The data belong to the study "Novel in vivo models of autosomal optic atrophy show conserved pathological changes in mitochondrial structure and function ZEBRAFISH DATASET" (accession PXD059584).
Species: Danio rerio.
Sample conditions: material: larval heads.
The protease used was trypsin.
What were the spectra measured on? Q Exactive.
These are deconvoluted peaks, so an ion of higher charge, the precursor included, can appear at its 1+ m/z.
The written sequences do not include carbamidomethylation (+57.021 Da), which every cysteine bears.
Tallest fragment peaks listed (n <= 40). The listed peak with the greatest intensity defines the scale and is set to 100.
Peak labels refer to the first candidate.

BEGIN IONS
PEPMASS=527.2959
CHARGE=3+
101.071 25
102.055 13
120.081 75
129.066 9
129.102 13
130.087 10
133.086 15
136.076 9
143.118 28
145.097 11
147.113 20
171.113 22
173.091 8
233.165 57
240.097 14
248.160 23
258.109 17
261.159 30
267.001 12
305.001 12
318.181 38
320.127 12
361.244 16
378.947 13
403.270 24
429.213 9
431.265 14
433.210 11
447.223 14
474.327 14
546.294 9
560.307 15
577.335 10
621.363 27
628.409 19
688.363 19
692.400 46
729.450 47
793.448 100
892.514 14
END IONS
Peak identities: 101.071: immonium Q | 102.055: immonium E | 120.081: immonium F | 129.102: y1-H2O | 130.087: y1-NH3 | 143.118: int. GI-CO | 145.097: int. TA-CO | 147.113: y1 | 171.113: int. GI | 173.091: int. TA | 233.165: a2 | 240.097: int. EQ-H2O | 248.160: y2 | 258.109: int. EQ | 261.159: b2 | 318.181: b3 | 320.127: int. TAM[Oxidation] | 361.244: y3 | 403.270: a4 | 431.265: b4 | 433.210: int. TAM[Oxidation]L | 447.223: int. FGIE | 474.327: y4 | 560.307: b5 | 621.363: y5 | 688.363: b6 | 692.400: y6 | 729.450: y7-CH4SO | 793.448: y7 | 892.514: y8
Call: LFGIEQVTAM[Oxidation]LLTK
Probability: 99%
Elemental formula: C72H122N16O21S; Cleavages seen: 12 of 13; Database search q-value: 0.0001; From protein: Heat shock 70 kDa protein 4a (hspa4a, Q7ZU46); Location: 111-124; Neutral mass: 1578.866 Da; Residues the ladder does not order: L1-F2